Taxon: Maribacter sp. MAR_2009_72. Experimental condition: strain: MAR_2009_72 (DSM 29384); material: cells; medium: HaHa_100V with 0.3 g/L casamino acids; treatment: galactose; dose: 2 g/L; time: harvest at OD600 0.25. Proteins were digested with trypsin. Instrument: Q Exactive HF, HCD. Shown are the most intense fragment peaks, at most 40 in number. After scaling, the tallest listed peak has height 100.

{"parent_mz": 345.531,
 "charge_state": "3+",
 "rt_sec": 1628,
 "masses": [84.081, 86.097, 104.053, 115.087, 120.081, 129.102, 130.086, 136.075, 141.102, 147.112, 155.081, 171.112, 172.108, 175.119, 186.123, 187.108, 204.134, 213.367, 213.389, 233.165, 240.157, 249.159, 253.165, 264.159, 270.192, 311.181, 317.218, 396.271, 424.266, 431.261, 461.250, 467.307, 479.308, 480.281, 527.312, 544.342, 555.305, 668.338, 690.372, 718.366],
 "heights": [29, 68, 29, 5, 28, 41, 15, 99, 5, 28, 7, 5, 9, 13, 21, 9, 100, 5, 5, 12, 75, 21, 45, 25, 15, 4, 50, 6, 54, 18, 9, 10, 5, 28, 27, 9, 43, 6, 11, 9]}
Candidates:
- LRPGMYIGK, probability 0.99
Modified residues: none
Elemental formula: C47H79N13O11S
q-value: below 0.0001
Precursor neutral mass: 1033.571 Da
Fragment assignments:
immonium K-NH3 84.081
immonium L/I 86.097
immonium M 104.053
y1-H2O 129.102
y1-NH3 130.086
immonium Y 136.075
y1 147.112
internal-PG 155.081
internal-IG 171.112
b3-H2O 2+ 175.119
y2-H2O 186.123
y2-NH3 187.108
y2 204.134
b2-NH3 253.165
b2 270.192
internal-RPG 311.181
y3 317.218
a4 396.271
b4 424.266
y8 2+ 461.250
y4 480.281
a5 527.312
b5 555.305
y6 668.338
a6 690.372
b6 718.366